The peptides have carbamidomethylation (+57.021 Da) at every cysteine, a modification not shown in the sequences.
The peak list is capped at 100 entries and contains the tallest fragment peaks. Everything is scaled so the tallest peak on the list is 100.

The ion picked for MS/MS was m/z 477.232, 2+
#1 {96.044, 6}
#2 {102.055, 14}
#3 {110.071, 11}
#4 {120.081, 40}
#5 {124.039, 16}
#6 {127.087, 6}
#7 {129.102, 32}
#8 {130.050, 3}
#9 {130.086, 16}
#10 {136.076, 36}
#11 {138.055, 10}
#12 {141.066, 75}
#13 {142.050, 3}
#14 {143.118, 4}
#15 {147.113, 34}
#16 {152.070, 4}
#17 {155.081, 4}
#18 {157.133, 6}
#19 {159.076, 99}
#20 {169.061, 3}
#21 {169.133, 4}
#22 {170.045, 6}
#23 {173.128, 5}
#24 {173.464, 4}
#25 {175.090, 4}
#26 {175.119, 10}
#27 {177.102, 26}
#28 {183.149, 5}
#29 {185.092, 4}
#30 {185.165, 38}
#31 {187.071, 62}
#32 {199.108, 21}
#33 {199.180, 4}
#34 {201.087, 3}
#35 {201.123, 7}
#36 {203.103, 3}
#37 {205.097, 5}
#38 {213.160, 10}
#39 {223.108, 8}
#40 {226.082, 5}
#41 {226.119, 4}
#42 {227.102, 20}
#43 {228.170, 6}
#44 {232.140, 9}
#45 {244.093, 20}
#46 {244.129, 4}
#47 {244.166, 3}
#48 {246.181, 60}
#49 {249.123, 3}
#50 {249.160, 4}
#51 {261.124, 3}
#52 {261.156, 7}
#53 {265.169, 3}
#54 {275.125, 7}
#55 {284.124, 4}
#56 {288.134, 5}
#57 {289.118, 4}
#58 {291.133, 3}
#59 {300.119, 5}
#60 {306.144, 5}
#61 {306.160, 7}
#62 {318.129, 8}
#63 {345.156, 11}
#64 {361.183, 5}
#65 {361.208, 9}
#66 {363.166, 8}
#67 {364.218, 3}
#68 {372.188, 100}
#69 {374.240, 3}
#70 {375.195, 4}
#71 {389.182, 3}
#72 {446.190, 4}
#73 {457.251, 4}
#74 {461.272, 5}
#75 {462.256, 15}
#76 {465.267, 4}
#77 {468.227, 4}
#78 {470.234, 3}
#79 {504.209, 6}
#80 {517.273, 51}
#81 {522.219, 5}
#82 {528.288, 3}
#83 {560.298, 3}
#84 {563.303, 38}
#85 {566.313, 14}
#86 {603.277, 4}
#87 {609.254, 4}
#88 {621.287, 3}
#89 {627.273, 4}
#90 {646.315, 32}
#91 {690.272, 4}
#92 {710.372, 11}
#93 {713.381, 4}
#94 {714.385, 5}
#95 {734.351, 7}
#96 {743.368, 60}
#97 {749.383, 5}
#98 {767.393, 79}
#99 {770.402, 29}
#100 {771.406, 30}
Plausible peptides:
#1 GEGFTTDVK (99%)
Monoisotopic mass: 952.4502 Da
Share of listed intensity explained: 41%
Cleavages seen: 7 of 8
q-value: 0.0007
Fragment matches:
102.055,immonium E
120.081,immonium F
129.102,y1-H2O
130.086,y1-NH3
147.113,y1
159.076,a2
169.061,b2-H2O
187.071,b2
226.082,b3-H2O
228.170,y2-H2O
244.093,b3
246.181,y2
288.134,GFT-H2O internal
300.119,TTD-H2O internal
306.144,GFT internal
318.129,TTD internal
361.208,y3
375.195,y7-H2O(2+)
462.256,y4
468.227,parent-H2O(2+)
563.303,y5
690.272,b7-H2O
710.372,y6
749.383,y7-H2O
767.393,y7

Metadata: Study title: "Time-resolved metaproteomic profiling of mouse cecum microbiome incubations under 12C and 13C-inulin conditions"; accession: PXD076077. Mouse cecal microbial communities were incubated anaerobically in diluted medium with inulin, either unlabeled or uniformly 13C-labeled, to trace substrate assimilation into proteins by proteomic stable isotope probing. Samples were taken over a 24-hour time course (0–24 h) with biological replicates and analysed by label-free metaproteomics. Protease for the digest: trypsin. Run on Orbitrap Fusion, fragmented with HCD.